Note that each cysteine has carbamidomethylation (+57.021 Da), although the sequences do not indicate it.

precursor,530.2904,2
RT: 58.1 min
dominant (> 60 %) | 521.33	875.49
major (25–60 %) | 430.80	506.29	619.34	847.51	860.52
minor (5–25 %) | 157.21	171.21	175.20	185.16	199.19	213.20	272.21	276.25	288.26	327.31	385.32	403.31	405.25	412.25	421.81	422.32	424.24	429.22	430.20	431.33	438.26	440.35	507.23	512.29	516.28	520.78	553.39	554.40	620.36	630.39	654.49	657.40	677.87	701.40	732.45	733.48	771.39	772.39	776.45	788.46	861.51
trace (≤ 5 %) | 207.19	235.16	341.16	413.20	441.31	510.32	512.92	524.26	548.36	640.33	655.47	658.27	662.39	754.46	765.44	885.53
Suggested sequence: ALSSANLDIR
How sure: 99%
Alternatives: none in contention
PTMs: none; Chemical formula: C44H78N14O16; Precursor error: -5.4 ppm; Backbone bonds with an ion: 7 of 9; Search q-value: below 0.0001; From protein: Coatomer subunit beta (AB1Y20_001999, A0AB34JA88)
Peak assignments: a2 157.21 | y1 175.20 | b2 185.16 | b3 272.21 | y2 288.26 | b4-H2O 341.16 | y3-H2O 385.32 | y3 403.31 | b5-H2O 412.25 | y8++ 438.26 | precursor-H2O++ 521.33 | y5 630.39 | b7-NH3 640.33 | b7 657.40 | y6 701.40 | b8-H2O 754.46 | y7-NH3 771.39 | b8 772.39 | y7 788.46 | y8 875.49 | b9 885.53

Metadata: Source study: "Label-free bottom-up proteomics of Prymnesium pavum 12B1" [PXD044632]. Taxonomy: Prymnesium parvum. Conditions of this sample: strain: 12B1; material: lyophilized cell pellet; extract: tryptic peptides (urea/SDS lysate). Digestion of the proteins employed trypsin. The instrument in this experiment was Orbitrap Fusion; ions were fragmented by CID. Fragment masses are of low resolution, good to about 0.5 m/z.